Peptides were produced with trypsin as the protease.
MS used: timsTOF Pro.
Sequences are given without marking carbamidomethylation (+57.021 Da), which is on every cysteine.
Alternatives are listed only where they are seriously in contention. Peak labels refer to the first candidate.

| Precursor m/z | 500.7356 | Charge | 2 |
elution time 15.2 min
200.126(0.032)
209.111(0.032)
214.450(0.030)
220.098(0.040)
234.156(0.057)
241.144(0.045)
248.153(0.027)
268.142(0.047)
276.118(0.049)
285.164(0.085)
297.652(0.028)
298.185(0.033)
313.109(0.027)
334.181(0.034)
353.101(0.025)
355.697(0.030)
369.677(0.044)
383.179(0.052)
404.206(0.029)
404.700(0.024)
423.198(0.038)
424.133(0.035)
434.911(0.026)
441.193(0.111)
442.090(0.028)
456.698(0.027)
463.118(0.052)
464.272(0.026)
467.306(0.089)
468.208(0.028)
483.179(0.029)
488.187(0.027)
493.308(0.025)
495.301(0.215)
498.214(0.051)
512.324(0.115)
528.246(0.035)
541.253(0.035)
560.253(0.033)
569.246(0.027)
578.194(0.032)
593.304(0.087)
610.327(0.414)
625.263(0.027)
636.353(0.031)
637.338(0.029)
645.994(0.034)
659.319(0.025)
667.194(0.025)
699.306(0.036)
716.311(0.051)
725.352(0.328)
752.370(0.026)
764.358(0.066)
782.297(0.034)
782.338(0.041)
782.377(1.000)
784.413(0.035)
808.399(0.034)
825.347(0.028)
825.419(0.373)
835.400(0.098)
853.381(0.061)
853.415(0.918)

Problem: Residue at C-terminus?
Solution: Glutamate [E].

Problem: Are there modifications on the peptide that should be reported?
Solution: No, nothing to report.

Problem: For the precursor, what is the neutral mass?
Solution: By the relation M = (m/z − 1.00728) × 2, M is 999.457 Da.

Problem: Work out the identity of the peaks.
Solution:
276.12 y3
716.31 y7
285.16 b2
495.30 b4
248.15 b4(2+)
610.33 b5
725.35 b6
782.38 b7
853.42 b8
268.14 b2-NH3
593.30 b5-NH3
764.36 b7-H2O
383.18 b7-NH3(2+)
835.40 b8-H2O
467.31 a4
825.42 a8
441.19 internal PIDD
498.21 internal PIDDG

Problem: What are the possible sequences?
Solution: RQPIDDGAE 99%

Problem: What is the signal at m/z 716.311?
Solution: The peak at m/z 716.311 is y7: the last 7 residues (PIDDGAE), charge 1+.

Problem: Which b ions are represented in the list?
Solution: b2, b4, b5, b6, b7 and b8.

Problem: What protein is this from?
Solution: Large ribosomal subunit assembly factor BipA (bipA, A0A0H3C6J8), residues 267 to 275.